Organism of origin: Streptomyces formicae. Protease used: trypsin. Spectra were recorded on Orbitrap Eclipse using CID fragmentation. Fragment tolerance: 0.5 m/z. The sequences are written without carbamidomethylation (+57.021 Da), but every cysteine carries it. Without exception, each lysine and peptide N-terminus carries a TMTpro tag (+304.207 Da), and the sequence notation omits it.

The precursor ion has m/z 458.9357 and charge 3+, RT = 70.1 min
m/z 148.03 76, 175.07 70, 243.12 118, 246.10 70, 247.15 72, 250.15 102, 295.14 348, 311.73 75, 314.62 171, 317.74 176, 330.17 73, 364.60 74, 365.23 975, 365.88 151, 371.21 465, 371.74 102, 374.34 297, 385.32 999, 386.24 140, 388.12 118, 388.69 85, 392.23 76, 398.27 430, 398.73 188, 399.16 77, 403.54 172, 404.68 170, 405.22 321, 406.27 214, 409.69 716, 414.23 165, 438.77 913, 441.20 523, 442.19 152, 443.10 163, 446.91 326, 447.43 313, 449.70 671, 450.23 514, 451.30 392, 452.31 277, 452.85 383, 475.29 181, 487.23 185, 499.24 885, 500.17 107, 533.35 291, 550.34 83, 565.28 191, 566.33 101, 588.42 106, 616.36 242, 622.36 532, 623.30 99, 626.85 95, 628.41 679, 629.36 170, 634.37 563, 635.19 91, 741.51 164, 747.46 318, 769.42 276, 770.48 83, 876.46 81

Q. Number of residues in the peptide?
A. Residue count: 9.

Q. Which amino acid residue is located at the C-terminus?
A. The residue is arginine (R).

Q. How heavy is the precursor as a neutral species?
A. Result 1373.785 Da; calc: (m/z − 1.00728) × 3.

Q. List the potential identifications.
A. DLTLENPIR, probability 0.99

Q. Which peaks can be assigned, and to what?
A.
y(1) 175.07
y(4)^2 250.15
y(5)^2 314.62
b(4)-H2O^2 365.23
y(6)^2 371.21
b(4)^2 374.34
y(3) 385.32
y(3) M+1 386.24
a(1) 392.23
b(5)^2 438.77
p-H2O^3 452.85
y(4) 499.24
y(4) M+1 500.17
b(2) 533.35
b(3)-H2O 616.36
y(5) 628.41
y(5) M+1 629.36
b(3) 634.37
b(3) M+1 635.19
y(6) 741.51
b(4) 747.46
b(5) 876.46

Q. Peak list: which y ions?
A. y1, y3, y4, y5 and y6.

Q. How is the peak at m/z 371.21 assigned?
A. The peak at m/z 371.21 comes from y(6)^2, that is, the last 6 residues (LENPIR), charge 2+.

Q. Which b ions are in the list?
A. b2, b3, b4 and b5.